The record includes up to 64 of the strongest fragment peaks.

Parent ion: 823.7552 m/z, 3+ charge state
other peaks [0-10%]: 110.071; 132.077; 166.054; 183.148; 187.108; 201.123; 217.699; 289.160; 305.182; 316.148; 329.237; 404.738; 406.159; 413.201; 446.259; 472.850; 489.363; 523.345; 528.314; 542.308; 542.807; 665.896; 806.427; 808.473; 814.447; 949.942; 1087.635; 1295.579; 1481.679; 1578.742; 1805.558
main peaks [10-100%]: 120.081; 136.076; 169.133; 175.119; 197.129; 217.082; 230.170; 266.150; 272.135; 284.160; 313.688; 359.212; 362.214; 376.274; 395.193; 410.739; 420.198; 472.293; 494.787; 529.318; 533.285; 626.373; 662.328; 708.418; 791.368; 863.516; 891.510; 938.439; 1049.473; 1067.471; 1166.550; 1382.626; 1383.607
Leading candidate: [TMT6plex]-ELGPPPAPVSEVEFEEIMNR (0.99)
PTMs: a TMT 6/10/11-plex tag on the N-terminus
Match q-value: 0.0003
Species: Gallus gallus
Stretches of unproven order: P5-A7
Peak annotations:
* 120.081 = Imm-F
* 169.133 = internal PV-CO
* 175.119 = y1
* 187.108 = internal VS
* 197.129 = internal PV
* 217.082 = internal SE
* 230.170 = tag ion
* 266.150 = internal PPA
* 272.135 = y2-NH3
* 284.160 = internal PVS
* 289.160 = y2
* 316.148 = internal VSE
* 359.212 = b1
* 406.159 = internal EFE
* 413.201 = internal PVSE
* 420.198 = y3
* 472.293 = b2
* 529.318 = b3
* 533.285 = y4
* 626.373 = b4
* 662.328 = y5
* 791.368 = y6
* 863.516 = a7
* 891.510 = b7
* 938.439 = y7
* 1049.473 = y8-H2O
* 1067.471 = y8
* 1087.635 = b9
* 1166.550 = y9
* 1295.579 = y10
* 1382.626 = y11
* 1481.679 = y12
* 1578.742 = y13

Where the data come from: The biological source of the sample is Gallus gallus. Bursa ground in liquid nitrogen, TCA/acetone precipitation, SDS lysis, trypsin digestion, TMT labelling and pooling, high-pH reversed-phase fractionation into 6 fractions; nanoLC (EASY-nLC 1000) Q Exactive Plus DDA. The sample: strain: specific-pathogen-free chicken; material: bursa of Fabricius; fraction: 5. Digestion: trypsin. These are HCD spectra acquired on Q Exactive Plus.